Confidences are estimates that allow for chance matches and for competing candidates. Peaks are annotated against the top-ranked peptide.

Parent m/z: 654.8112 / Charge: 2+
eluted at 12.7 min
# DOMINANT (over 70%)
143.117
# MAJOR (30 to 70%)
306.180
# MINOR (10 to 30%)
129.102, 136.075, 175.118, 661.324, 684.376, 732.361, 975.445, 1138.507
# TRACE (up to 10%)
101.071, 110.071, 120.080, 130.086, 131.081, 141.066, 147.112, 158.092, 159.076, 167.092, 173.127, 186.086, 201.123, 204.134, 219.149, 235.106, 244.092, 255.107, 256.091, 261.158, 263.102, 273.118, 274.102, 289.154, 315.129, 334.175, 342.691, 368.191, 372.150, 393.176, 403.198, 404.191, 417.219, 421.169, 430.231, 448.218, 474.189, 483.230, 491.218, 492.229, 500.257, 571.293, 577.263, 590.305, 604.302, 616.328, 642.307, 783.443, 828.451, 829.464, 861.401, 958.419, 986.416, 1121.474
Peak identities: 136.075 -> Y immonium; 143.117 -> a1; 158.092 -> y1-NH3; 173.127 -> IS-CO internal; 175.118 -> y1; 201.123 -> IS internal; 244.092 -> NE internal; 273.118 -> y2-NH3; 306.180 -> a2; 315.129 -> NEA internal; 334.175 -> b2; 372.150 -> NEAG internal; 404.191 -> y3; 448.218 -> b3; 474.189 -> y4-NH3; 491.218 -> y4; 577.263 -> b4; 604.302 -> y5; 661.324 -> y6; 732.361 -> y7; 861.401 -> y8; 958.419 -> y9-NH3; 975.445 -> y9; 1121.474 -> y10-NH3; 1138.507 -> y10
Ranking:
  [+57.0215]-LYNEAGISNDR - fairly confident, 85%
Mods: carbamidomethylation on the N-terminus
Molecular formula: C54H85N17O21
Mass error: -2.1 ppm
Cleavages seen: 9 of 10

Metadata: The protein sample was treated with trypsin for digestion. Instrument: Q Exactive HF (fragmentation by HCD).